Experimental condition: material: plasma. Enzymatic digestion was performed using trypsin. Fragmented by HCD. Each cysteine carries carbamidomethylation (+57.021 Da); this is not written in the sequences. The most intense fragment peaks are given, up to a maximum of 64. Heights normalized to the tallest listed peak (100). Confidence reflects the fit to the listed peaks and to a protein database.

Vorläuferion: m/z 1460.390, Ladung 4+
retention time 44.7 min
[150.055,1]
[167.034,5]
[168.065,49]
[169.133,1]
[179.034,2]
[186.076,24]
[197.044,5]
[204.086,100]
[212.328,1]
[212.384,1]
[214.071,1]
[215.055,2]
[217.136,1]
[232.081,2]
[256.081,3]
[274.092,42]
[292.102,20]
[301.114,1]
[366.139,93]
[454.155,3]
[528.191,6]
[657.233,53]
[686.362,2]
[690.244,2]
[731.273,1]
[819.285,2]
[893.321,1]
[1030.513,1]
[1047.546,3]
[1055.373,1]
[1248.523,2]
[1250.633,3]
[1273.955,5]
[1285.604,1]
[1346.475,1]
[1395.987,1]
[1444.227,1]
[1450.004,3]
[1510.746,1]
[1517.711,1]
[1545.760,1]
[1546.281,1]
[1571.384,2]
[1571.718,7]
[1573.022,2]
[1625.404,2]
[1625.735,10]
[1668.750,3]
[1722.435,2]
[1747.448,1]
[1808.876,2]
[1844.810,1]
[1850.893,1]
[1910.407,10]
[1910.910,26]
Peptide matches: not identified
Precursor neutral mass: 5837.531 Da